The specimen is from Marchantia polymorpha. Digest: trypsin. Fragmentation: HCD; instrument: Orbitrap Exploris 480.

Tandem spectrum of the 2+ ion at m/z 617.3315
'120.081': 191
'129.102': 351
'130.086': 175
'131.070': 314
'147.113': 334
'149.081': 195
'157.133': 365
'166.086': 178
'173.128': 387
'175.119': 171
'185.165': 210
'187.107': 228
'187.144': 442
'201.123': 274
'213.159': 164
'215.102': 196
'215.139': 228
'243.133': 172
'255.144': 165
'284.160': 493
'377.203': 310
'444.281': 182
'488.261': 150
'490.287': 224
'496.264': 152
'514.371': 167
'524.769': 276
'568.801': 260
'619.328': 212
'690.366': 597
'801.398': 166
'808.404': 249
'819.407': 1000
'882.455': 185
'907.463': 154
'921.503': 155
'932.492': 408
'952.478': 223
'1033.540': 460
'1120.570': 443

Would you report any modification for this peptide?
No, none.

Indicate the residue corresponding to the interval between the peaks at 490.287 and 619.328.
Difference 129.041, in line with glutamate (E) (residue mass 129.043).

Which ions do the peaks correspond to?
mz,ion
147.113,y1
377.203,y3
490.287,y4
619.328,y5
690.366,y6
819.407,y7
932.492,y8
1033.540,y9
1120.570,y10
201.123,b2
129.102,y1-H2O
130.086,y1-NH3
801.398,y7-H2O
284.160,b3-H2O
173.128,a2
187.144,int TL-CO
215.139,int TL
243.133,int LE

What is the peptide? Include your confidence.
1. ISTLEAELTEK | 0.99

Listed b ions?
b2.